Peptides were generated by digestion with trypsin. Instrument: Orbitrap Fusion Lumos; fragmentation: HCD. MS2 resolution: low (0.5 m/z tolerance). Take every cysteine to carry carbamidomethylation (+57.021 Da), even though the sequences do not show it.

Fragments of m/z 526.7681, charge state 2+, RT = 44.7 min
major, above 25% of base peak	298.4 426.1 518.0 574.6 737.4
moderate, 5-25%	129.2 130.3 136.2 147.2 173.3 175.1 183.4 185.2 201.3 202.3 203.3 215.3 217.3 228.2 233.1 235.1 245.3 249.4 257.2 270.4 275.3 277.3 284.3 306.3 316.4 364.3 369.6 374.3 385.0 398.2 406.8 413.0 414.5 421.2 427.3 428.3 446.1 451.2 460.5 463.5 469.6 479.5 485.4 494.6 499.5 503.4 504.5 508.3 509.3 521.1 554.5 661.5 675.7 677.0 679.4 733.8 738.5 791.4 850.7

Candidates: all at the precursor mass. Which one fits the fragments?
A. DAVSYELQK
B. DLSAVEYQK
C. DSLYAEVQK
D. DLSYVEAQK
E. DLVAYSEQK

The peptide is DSLYAEVQK (C). Tally of matched b and y ions: 3 for A, 8 for B, 14 for C, 9 for D and 4 for E.

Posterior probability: 99%
Peak identities: [(129.2, "y(1)-H2O"), (136.2, "imm. Y"), (147.2, "y(1)"), (175.1, "a(2)"), (185.2, "b(2)-H2O"), (203.3, "b(2)"), (257.2, "y(2)-H2O"), (275.3, "y(2)"), (316.4, "b(3)"), (374.3, "y(3)"), (469.6, "y(8)^2+"), (485.4, "y(4)-H2O"), (503.4, "y(4)"), (504.5, "y(4) isotope"), (518.0, "precursor-H2O^2+"), (574.6, "y(5)"), (661.5, "b(6)-H2O"), (679.4, "b(6)"), (737.4, "y(6)"), (738.5, "y(6) isotope"), (850.7, "y(7)")]